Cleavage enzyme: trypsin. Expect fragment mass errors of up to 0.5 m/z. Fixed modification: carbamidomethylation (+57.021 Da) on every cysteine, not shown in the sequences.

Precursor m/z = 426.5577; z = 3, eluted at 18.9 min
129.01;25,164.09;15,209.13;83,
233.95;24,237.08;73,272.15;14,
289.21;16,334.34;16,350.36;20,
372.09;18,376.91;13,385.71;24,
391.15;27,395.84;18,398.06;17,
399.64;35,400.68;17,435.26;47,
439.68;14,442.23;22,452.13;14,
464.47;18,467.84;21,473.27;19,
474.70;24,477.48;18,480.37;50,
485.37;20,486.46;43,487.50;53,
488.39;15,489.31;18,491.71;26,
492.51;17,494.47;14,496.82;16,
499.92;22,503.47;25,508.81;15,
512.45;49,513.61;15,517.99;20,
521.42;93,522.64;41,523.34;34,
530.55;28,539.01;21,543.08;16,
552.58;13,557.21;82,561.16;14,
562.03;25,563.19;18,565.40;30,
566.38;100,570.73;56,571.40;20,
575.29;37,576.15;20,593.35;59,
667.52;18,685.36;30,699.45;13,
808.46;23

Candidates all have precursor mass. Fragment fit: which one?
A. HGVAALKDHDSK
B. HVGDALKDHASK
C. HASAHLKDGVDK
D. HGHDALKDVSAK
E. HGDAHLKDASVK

Result: B, HVGDALKDHASK.

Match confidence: confident
Peak identities:
209.13,a2
237.08,b2
399.64,y7 2+
435.26,y8 2+
442.23,y4
487.50,b9 2+
521.42,y10 2+
557.21,y5
566.38,b11 2+
570.73,y11 2+
593.35,b6
685.36,y6